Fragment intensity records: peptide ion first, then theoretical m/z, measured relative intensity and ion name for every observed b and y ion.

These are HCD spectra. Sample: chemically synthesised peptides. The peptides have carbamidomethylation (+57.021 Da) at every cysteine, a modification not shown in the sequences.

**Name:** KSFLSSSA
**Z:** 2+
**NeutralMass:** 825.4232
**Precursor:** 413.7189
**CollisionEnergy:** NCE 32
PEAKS
[177.087, 100] [y(2)],[216.134, 9] [b(2)],[264.119, 5] [y(3)]
[363.203, 27] [b(3)],[476.287, 29] [b(4)],[563.319, 13] [b(5)]
[650.351, 17] [b(6)],[737.383, 8] [b(7)]

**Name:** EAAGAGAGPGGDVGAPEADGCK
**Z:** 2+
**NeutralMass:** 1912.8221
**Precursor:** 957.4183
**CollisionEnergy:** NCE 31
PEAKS
[147.113, 4] [y(1)],[201.087, 6] [b(2)],[272.124, 5] [b(3)]
[307.143, 5] [y(2)],[329.146, 10] [b(4)],[364.165, 26] [y(3)]
[400.183, 6] [b(5)],[457.204, 9] [b(6)],[479.192, 14] [y(4)]
[528.241, 5] [b(7)],[550.229, 19] [y(5)],[585.263, 4] [b(8)]
[665.291, 13] [y(14) 2+],[679.272, 3] [y(6)],[682.315, 2] [b(9)]
[693.801, 9] [y(15) 2+],[739.337, 4] [b(10)],[757.831, 2] [y(17) 2+]
[776.324, 100] [y(7)],[847.361, 13] [y(8)],[904.383, 42] [y(9)]
[911.385, 1] [b(12)],[1003.451, 19] [y(10)],[1118.478, 7] [y(11)]
[1175.500, 8] [y(12)],[1232.521, 8] [y(13)],[1329.574, 26] [y(14)]
[1386.595, 27] [y(15)],[1457.633, 5] [y(16)],[1514.654, 9] [y(17)]
[1585.691, 1] [y(18)]

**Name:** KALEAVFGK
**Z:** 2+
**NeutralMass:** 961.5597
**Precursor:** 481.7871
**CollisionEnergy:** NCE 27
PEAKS
[147.113, 9] [y(1)],[200.139, 10] [b(2)],[204.134, 21] [y(2)]
[313.223, 4] [b(3)],[351.203, 28] [y(3)],[442.266, 3] [b(4)]
[450.271, 8] [y(4)],[513.303, 5] [b(5)],[521.308, 15] [y(5)]
[612.372, 14] [b(6)],[650.351, 21] [y(6)],[759.440, 11] [b(7)]
[763.435, 67] [y(7)],[816.461, 10] [b(8)],[834.472, 100] [y(8)]

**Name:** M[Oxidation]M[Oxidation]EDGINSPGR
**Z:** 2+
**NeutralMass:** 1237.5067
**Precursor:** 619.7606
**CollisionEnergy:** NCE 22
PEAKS
[175.119, 5] [y(1)],[232.140, 4] [y(2)],[295.078, 60] [b(2)]
[329.193, 100] [y(3)],[416.225, 67] [y(4)],[424.121, 28] [b(3)]
[530.268, 82] [y(5)],[539.148, 31] [b(4)],[596.169, 5] [b(5)]
[700.374, 52] [y(7)],[709.253, 40] [b(6)],[815.401, 62] [y(8)]
[823.296, 31] [b(7)],[910.328, 39] [b(8)],[944.443, 86] [y(9)]

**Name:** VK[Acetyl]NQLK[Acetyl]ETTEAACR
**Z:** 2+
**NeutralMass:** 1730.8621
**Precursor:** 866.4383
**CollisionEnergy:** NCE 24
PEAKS
[175.119, 10] [y(1)],[270.181, 69] [b(2)],[335.150, 25] [y(2)]
[384.224, 22] [b(3)],[406.187, 31] [y(3)],[477.224, 33] [y(4)]
[512.283, 29] [b(4)],[513.285, 3] [b(8) 2+],[606.266, 22] [y(5)]
[625.367, 33] [b(5)],[707.314, 26] [y(6)],[731.851, 27] [y(12) 2+]
[795.472, 27] [b(6)],[808.362, 48] [y(7)],[816.904, 19] [y(13) 2+]
[924.515, 15] [b(7)],[937.404, 83] [y(8)],[1025.563, 6] [b(8)]
[1107.510, 100] [y(9)],[1126.610, 7] [b(9)],[1220.594, 52] [y(10)]
[1255.653, 8] [b(10)],[1326.690, 12] [b(11)],[1348.653, 24] [y(11)]
[1397.727, 6] [b(12)],[1462.695, 78] [y(12)]

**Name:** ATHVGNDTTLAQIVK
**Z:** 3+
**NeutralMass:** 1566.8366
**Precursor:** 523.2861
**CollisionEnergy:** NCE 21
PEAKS
[147.113, 15] [y(1)],[246.181, 8] [y(2)],[310.151, 3] [b(3)]
[336.226, 28] [y(6) 2+],[348.159, 13] [b(7) 2+],[359.265, 5] [y(3)]
[386.750, 23] [y(7) 2+],[398.683, 51] [b(8) 2+],[409.219, 5] [b(4)]
[437.274, 5] [y(8) 2+],[449.207, 15] [b(9) 2+],[487.324, 18] [y(4)]
[505.749, 13] [b(10) 2+],[541.267, 5] [b(11) 2+],[558.361, 100] [y(5)]
[580.284, 5] [b(6)],[605.297, 10] [b(12) 2+],[661.839, 10] [b(13) 2+]
[671.445, 85] [y(6)],[695.311, 18] [b(7)],[711.373, 3] [b(14) 2+]
[772.493, 72] [y(7)],[796.358, 21] [b(8)],[873.540, 3] [y(8)]
[897.406, 21] [b(9)]

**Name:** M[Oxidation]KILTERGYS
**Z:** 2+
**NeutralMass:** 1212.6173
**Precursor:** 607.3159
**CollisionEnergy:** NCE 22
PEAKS
[276.138, 84] [b(2)],[389.222, 93] [b(3)],[444.752, 9] [b(7) 2+]
[473.263, 5] [b(8) 2+],[482.236, 9] [y(4)],[502.306, 25] [b(4)]
[533.798, 9] [y(9) 2+],[554.795, 89] [b(9) 2+],[603.353, 9] [b(5)]
[611.278, 14] [y(5)],[712.326, 41] [y(6)],[732.396, 7] [b(6)]
[825.410, 100] [y(7)],[938.494, 86] [y(8)],[1066.589, 5] [y(9)]

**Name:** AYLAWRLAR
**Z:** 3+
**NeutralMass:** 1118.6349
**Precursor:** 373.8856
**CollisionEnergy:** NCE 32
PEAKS
[175.119, 14] [y(1)],[235.108, 6] [b(2)],[246.156, 2] [y(2)]
[258.174, 1] [y(4) 2+],[351.214, 7] [y(5) 2+],[359.240, 7] [y(3)]
[386.732, 36] [y(6) 2+],[443.275, 100] [y(7) 2+],[524.806, 29] [y(8) 2+]
[701.421, 1] [y(5)],[772.458, 1] [y(6)]

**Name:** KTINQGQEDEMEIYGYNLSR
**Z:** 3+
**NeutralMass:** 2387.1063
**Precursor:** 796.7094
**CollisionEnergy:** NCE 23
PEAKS
[175.119, 3] [y(1)],[262.151, 11] [y(2)],[375.235, 3] [y(3)]
[436.717, 8] [y(7) 2+],[489.278, 14] [y(4)],[493.259, 3] [y(8) 2+]
[572.267, 17] [b(10) 2+],[637.788, 14] [b(11) 2+],[652.341, 17] [y(5)]
[702.309, 47] [b(12) 2+],[709.363, 89] [y(6)],[758.851, 31] [b(13) 2+]
[840.383, 8] [b(14) 2+],[872.426, 100] [y(7)],[899.458, 3] [b(8)]
[985.510, 25] [y(8)],[1014.485, 3] [b(9)],[1114.553, 11] [y(9)]
[1143.528, 19] [b(10)],[1245.593, 3] [y(10)],[1274.568, 6] [b(11)]
[1403.611, 17] [b(12)],[1516.695, 3] [b(13)]

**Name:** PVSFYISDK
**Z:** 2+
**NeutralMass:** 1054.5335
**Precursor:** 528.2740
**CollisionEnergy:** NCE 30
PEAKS
[147.113, 4] [y(1)],[197.128, 29] [b(2)],[262.140, 5] [y(2)]
[284.160, 8] [b(3)],[349.172, 16] [y(3)],[431.229, 2] [b(4)]
[462.256, 9] [y(4)],[594.292, 3] [b(5)],[625.319, 10] [y(5)]
[772.388, 10] [y(6)],[859.420, 100] [y(7)],[958.488, 25] [y(8)]

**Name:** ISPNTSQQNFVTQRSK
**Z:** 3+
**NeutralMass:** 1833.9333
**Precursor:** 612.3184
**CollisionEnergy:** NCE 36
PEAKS
[147.113, 15] [y(1)],[201.123, 22] [b(2)],[310.180, 20] [y(5) 2+]
[359.714, 3] [y(6) 2+],[390.246, 6] [y(3)],[490.270, 4] [y(8) 2+]
[518.305, 17] [y(4)],[619.352, 100] [y(5)],[661.844, 12] [y(11) 2+]
[712.368, 22] [y(12) 2+],[718.421, 52] [y(6)],[769.390, 28] [y(13) 2+]
[817.916, 34] [y(14) 2+],[861.432, 11] [y(15) 2+],[865.489, 27] [y(7)]
[979.532, 24] [y(8)],[1107.591, 15] [y(9)],[1235.649, 7] [y(10)]
[1322.681, 7] [y(11)]

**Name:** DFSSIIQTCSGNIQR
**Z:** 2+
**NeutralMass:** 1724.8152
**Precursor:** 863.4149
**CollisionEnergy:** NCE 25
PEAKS
[175.119, 12] [y(1)],[263.103, 25] [b(2)],[303.178, 25] [y(2)]
[350.135, 12] [b(3)],[437.167, 19] [b(4)],[550.251, 31] [b(5)]
[587.326, 12] [y(5)],[663.335, 12] [b(6)],[674.358, 38] [y(6)]
[834.389, 38] [y(7)],[935.436, 75] [y(8)],[1063.495, 88] [y(9)]
[1176.579, 100] [y(10)],[1289.663, 12] [y(11)]

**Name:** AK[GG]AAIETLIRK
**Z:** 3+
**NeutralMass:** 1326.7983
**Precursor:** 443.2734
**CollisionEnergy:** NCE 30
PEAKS
[147.113, 8] [y(1)],[228.632, 3] [b(4) 2+],[265.195, 10] [y(4) 2+]
[303.214, 10] [y(2)],[314.182, 10] [b(2)],[315.719, 19] [y(5) 2+]
[349.695, 3] [b(6) 2+],[380.240, 8] [y(6) 2+],[385.219, 19] [b(3)]
[416.298, 66] [y(3)],[436.782, 19] [y(7) 2+],[456.257, 37] [b(4)]
[472.300, 11] [y(8) 2+],[507.819, 59] [y(9) 2+],[529.382, 48] [y(4)]
[569.341, 35] [b(5)],[628.888, 6] [y(10) 2+],[630.430, 100] [y(5)]
[698.383, 12] [b(6)],[759.472, 59] [y(6)],[799.431, 7] [b(7)]
[872.556, 15] [y(7)],[943.594, 10] [y(8)],[1014.631, 6] [y(9)]